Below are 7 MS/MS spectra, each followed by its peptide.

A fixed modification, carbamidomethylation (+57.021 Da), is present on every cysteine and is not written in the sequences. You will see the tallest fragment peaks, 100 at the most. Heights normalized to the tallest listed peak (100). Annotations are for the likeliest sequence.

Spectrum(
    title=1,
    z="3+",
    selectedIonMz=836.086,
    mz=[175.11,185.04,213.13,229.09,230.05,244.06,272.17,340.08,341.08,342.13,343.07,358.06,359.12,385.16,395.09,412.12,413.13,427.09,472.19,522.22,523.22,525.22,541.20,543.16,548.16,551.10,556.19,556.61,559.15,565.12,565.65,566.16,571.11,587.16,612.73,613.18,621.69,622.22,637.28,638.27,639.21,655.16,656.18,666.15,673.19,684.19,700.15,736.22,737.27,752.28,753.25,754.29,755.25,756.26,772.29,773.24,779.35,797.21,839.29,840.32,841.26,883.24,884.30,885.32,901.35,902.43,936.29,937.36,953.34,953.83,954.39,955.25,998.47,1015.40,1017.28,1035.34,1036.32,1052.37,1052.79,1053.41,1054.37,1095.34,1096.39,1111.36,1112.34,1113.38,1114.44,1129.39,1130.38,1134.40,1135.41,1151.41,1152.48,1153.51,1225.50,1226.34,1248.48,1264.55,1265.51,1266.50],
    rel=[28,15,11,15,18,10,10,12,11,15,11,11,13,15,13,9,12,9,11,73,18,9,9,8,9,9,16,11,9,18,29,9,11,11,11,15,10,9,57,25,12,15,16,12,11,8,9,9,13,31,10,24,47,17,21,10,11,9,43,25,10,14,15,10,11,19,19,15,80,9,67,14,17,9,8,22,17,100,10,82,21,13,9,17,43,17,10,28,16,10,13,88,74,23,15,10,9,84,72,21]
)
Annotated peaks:
m/z 175.11: y1 +R
m/z 359.12: y3 +AL
m/z 522.22: y4 +Y
m/z 637.28: y5 +D
m/z 752.28: y6 +D
m/z 839.29: y7 +S
m/z 953.34: y8 +N
m/z 1052.37: y9 +V
m/z 1151.41: y10 +V
m/z 1264.55: y11 +L
m/z 230.05: b2 +QT
m/z 559.15: b5 +SIE
m/z 673.19: b6 +N
m/z 772.29: b7 +V
m/z 901.35: b8 +E
m/z 1015.40: b9 +N
m/z 1129.39: b10 +N
m/z 621.69: b11^2 +I
m/z 342.13: y3-17
m/z 936.29: y8-17
m/z 1035.34: y9-17
m/z 412.12: b4-18
m/z 413.13: b4-17
m/z 541.20: b5-18
m/z 656.18: b6-17
m/z 754.29: b7-18
m/z 755.25: b7-17
m/z 884.30: b8-17
m/z 523.22: y4+i
m/z 638.27: y5+i
m/z 753.25: y6+i
m/z 756.26: b7-17+i
m/z 773.24: b7+i
m/z 840.32: y7+i
m/z 885.32: b8-17+i
m/z 1036.32: y9-17+i
m/z 1130.38: b10+i
m/z 1152.48: y10+i
m/z 1265.51: y11+i
Peptide: QTSIENVENNILVVNSDDYALR
Estimated probability: 0.99
Next best: none in contention
Backbone bonds with an ion: 17 of 21
Protein: peptidylprolyl isomerase (Tery_2705, Q111D0)
Species: Trichodesmium erythraeum
Stretches of unproven order: Q1-T2, S3-E5, A20-L21

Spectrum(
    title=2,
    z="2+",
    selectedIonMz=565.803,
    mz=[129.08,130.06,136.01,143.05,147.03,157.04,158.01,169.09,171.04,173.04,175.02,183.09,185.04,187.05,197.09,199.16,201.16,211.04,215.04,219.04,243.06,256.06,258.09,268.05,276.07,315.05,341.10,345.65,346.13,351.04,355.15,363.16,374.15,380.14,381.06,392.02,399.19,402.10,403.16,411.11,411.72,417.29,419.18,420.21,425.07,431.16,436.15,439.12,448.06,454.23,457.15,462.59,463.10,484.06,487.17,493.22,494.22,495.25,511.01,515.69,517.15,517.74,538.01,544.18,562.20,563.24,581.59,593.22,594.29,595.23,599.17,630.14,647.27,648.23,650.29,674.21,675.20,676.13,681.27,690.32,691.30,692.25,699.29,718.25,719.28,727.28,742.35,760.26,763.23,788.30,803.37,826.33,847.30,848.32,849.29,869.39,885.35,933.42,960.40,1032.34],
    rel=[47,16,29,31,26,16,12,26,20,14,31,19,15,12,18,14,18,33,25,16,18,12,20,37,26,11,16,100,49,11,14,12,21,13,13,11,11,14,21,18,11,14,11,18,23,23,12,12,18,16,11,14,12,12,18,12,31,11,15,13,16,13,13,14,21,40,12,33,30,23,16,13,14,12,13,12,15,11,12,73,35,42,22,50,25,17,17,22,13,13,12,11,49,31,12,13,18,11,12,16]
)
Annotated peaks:
m/z 175.02: y1 +R
m/z 374.15: y3 +QA
m/z 487.17: y4 +I
m/z 647.27: y5 +C
m/z 718.25: y6 +A
m/z 847.30: y7 +E
m/z 960.40: y8 +L
m/z 171.04: b2 +VA
m/z 484.06: b5 +LEA
m/z 885.35: b8 +CIQ
m/z 157.04: y1-18
m/z 143.05: a2
m/z 256.06: a3
m/z 719.28: y6+i
m/z 848.32: y7+i
Peptide: VALEACIQAR
Estimated probability: 0.90
Next best: none in contention
Backbone bonds with an ion: 8 of 9
Stretches of unproven order: V1-A2

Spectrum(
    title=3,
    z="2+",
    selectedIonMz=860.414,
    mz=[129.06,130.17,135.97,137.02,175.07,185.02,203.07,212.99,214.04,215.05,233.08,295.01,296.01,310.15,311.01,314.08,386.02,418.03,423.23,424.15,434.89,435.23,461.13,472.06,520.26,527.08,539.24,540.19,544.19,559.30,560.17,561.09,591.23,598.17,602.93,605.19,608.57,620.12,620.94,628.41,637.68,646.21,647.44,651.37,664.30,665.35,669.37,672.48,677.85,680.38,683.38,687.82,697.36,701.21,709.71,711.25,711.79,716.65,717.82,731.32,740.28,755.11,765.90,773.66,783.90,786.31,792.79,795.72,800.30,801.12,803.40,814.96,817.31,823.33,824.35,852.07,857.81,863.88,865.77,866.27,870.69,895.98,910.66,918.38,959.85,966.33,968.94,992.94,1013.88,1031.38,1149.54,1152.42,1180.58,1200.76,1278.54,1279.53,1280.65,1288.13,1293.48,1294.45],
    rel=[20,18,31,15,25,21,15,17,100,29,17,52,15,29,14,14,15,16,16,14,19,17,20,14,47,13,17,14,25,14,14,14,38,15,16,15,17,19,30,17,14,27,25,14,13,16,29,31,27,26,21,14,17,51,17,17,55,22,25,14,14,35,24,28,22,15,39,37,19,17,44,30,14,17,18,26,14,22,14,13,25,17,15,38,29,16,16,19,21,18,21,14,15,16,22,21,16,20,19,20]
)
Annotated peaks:
m/z 310.15: y2 +YK
m/z 423.23: y3 +I
m/z 520.26: y4 +P
m/z 591.23: y5 +A
m/z 1278.54: y11
m/z 295.01: b2 +FM(ox)
m/z 539.24: b4 +FP
m/z 966.33: b8
m/z 129.06: y1-18
m/z 135.97: immonium Y
Peptide: FM(ox)FPGNQQYAPIYK
Estimated probability: 0.90
Next best: none in contention
Backbone bonds with an ion: 8 of 13
Protein: ABC transporter related (Tery_0299, Q119P6)
Species: Trichodesmium erythraeum
Stretches of unproven order: F1-M2, G5-Q8, Y13-K14

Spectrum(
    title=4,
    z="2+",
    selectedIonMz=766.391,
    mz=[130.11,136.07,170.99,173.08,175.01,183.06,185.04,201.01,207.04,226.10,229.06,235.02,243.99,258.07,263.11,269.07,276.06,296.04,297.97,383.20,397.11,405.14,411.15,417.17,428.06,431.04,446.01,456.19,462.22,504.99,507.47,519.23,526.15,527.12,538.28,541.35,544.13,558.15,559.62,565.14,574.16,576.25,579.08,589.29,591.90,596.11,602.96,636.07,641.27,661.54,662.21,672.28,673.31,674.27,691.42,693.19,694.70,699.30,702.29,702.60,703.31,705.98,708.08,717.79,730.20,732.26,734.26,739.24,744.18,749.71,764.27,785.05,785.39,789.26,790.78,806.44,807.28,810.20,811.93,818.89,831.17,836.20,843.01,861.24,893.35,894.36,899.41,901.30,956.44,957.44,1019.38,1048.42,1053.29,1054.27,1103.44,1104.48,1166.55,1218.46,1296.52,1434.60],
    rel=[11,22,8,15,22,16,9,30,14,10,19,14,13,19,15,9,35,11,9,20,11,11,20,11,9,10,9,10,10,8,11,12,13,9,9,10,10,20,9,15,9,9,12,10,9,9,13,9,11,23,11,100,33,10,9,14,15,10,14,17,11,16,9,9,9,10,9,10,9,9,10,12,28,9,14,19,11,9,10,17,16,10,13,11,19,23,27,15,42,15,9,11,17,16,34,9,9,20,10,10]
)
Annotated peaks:
m/z 175.01: y1 +R
m/z 276.06: y2 +T
m/z 405.14: y3 +E
m/z 462.22: y4 +G
m/z 672.28: y6 +PI
m/z 785.39: y7 +I
m/z 899.41: y8 +N
m/z 956.44: y9 +G
m/z 1103.44: y10 +F
m/z 1218.46: y11 +D
m/z 201.01: b2 +EA
m/z 576.25: b5 +LDF
m/z 258.07: y2-18
m/z 183.06: b2-18
m/z 296.04: b3-18
m/z 411.15: b4-18
m/z 558.15: b5-18
m/z 730.20: b7-17
m/z 173.08: a2
m/z 673.31: y6+i
m/z 1104.48: y10+i
Peptide: EALDFGNIPIGETR
Estimated probability: 0.99
Next best: none in contention
Backbone bonds with an ion: 11 of 13
Stretches of unproven order: E1-A2, P9-I10

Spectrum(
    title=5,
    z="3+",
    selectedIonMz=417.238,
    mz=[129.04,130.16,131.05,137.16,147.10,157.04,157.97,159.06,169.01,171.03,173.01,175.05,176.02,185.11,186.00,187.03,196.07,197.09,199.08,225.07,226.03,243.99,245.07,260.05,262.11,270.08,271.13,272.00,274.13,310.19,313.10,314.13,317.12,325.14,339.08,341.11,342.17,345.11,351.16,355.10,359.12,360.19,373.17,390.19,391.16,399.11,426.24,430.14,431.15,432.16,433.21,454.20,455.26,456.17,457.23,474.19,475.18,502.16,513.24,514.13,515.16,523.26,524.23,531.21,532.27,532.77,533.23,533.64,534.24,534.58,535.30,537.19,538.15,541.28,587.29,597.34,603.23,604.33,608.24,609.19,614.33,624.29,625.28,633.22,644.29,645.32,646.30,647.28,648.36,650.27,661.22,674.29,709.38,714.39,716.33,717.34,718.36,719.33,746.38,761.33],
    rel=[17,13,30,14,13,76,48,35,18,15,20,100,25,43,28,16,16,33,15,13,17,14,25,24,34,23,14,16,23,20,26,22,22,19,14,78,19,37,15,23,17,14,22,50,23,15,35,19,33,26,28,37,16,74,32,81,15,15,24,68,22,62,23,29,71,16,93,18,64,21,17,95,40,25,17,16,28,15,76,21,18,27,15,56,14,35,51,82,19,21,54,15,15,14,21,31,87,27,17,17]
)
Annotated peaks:
m/z 175.05: y1 +R
m/z 262.11: y2 +S
m/z 390.19: y3 +Q
m/z 537.19: y4 +F
m/z 608.24: y5 +A
m/z 709.38: y6 +T
m/z 355.10: y6^2
m/z 270.08: b2 +RL
m/z 341.11: b3 +A
m/z 454.20: b4 +L
m/z 541.28: b5 +S
m/z 431.15: b8^2 +TAF
m/z 157.04: y1-18
m/z 245.07: y2-17
m/z 129.04: a1
m/z 538.15: y4+i
m/z 609.19: y5+i
Peptide: RLALSTAFQSR
Estimated probability: 0.99
Next best: none in contention
Backbone bonds with an ion: 9 of 10
Protein: Large ribosomal subunit protein uL4 (rplD, Q110A8)
Species: Trichodesmium erythraeum
Stretches of unproven order: R1-L2

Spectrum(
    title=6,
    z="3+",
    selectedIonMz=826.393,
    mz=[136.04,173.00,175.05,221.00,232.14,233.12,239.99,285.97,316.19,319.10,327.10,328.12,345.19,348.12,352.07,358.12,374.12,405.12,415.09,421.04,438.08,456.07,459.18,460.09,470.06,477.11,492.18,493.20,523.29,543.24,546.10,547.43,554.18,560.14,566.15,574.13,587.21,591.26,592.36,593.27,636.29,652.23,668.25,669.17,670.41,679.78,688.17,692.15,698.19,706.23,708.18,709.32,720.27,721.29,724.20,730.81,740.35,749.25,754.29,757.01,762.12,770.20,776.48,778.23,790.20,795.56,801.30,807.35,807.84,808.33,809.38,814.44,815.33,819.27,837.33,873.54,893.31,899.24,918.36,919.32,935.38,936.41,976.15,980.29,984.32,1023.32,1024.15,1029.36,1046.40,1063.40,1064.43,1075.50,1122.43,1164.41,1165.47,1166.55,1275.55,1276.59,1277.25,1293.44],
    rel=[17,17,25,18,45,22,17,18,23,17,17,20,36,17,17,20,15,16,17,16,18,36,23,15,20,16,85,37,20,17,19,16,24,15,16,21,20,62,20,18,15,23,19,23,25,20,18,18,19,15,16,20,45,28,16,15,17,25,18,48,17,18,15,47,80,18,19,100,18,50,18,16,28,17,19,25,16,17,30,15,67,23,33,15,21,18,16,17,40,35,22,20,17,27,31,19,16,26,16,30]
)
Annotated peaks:
m/z 175.05: y1 +R
m/z 232.14: y2 +G
m/z 345.19: y3 +L
m/z 492.18: y4 +F
m/z 591.26: y5 +V
m/z 720.27: y6 +E
m/z 807.35: y7 +S
m/z 935.38: y8 +Q
m/z 1164.41: y10 +TQ
m/z 1293.44: y11 +E
m/z 221.00: b2 +YG
m/z 352.07: b3 +M
m/z 554.18: b5 +SD
m/z 724.20: b7 +LG
m/z 837.33: b8 +L
m/z 984.32: b9 +M(ox)
m/z 327.10: y3-18
m/z 328.12: y3-17
m/z 918.36: y8-17
m/z 1046.40: y9-17
m/z 421.04: b4-18
m/z 706.23: b7-18
m/z 819.27: b8-18
m/z 1063.40: y9 or y19^2
m/z 493.20: y4+i
m/z 592.36: y5+i
m/z 919.32: y8-17+i
m/z 936.41: y8+i
Peptide: YGMSDLGLM(ox)SLETQQSEVFLGR
Estimated probability: 0.99
Next best: none in contention
Backbone bonds with an ion: 16 of 21
Protein: ATP-dependent zinc metalloprotease FtsH (ftsH, Q10W04)
Species: Trichodesmium erythraeum
Stretches of unproven order: Y1-G2, S4-D5, L6-G7, S10-L11, T13-Q14

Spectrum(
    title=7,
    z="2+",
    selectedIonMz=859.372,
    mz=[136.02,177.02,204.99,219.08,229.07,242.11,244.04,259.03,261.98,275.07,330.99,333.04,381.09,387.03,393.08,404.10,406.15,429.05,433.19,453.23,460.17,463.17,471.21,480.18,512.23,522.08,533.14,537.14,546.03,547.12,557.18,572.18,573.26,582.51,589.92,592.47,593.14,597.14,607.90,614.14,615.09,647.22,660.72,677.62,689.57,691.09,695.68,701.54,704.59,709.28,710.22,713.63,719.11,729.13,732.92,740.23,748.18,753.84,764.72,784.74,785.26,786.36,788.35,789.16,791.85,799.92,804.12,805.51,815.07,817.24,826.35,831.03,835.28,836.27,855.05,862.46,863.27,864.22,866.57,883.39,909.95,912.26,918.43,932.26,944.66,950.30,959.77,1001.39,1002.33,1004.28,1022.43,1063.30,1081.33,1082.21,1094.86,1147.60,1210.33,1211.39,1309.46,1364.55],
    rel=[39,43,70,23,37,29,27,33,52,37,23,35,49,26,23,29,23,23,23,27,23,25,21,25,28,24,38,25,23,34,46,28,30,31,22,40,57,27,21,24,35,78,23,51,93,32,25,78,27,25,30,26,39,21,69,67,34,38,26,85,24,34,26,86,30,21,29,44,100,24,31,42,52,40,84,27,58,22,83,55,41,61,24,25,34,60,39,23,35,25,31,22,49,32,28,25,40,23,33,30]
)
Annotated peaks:
m/z 275.07: y2 +QK
m/z 404.10: y3 +E
m/z 533.14: y4 +E
m/z 647.22: y5 +N
m/z 863.27: y7 +SE
m/z 950.30: y8 +S
m/z 1081.33: y9 +M
m/z 1210.33: y10 +E
m/z 1309.46: y11 +V
m/z 831.03: y14^2 +FGF
m/z 204.99: b2 +GF
m/z 261.98: b3 +G
m/z 387.03: y3-17
m/z 932.26: y8-18
m/z 1063.30: y9-18
m/z 244.04: b3-18
m/z 177.02: a2
m/z 480.18: a5
m/z 864.22: y7+i
m/z 1082.21: y9+i
m/z 1211.39: y10+i
Peptide: GFGFVEMSSENEEQK
Estimated probability: 0.99
Next best: none in contention
Backbone bonds with an ion: 12 of 14
Protein: RNA-binding region RNP-1 (Tery_4702, Q10VQ9)
Species: Trichodesmium erythraeum
Stretches of unproven order: S9-E10, Q14-K15

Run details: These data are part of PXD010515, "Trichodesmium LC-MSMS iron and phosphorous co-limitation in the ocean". The origin of the sample is Trichodesmium erythraeum IMS101. Sample conditions: strain: IMS101. The proteins underwent trypsin digestion. The instrument was Orbitrap Fusion. Expect fragment mass errors of up to 0.5 m/z.